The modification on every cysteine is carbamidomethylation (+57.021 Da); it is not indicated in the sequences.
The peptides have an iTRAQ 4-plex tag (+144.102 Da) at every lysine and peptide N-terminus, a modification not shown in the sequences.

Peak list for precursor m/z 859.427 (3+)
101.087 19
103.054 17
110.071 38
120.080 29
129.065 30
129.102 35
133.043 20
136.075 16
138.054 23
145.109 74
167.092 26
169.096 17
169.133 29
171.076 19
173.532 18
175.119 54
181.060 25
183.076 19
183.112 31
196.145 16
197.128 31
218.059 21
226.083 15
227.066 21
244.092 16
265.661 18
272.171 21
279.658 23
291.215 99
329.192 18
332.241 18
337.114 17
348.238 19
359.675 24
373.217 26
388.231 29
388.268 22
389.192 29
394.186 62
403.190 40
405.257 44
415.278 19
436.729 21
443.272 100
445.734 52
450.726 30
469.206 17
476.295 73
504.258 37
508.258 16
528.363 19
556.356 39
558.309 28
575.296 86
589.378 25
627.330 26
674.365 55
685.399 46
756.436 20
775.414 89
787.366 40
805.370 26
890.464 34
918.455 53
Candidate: RQECSIPVCGQDQVTVAMTPR (prob. 0.99)
PTMs: only the fixed ones | Matched intensity: 40% | Protein match: Prothrombin (F2, P00734) | Species: Homo sapiens | Precursor neutral mass: 2575.259 Da | Order taken from the database: R1-E3, V8-V14
Peak labels: imm C(cam) = 133.043, tag ion = 145.109, y1 = 175.119, y2 = 272.171, b3^2+ = 279.658, b4^2+ = 359.675, y3 = 373.217, b5-18^2+ = 394.186, b5^2+ = 403.190, b6-18^2+ = 450.726, y4 = 504.258, b7^2+ = 508.258, b3 = 558.309, y5 = 575.296, y6 = 674.365, y7 = 775.414, b5-18 = 787.366, b5 = 805.370, a6 = 890.464, b6 = 918.455

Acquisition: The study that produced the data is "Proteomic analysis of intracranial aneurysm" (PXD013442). The sample was prepared from Homo sapiens. The proteins were cleaved with trypsin. Acquisition: HCD on LTQ Orbitrap.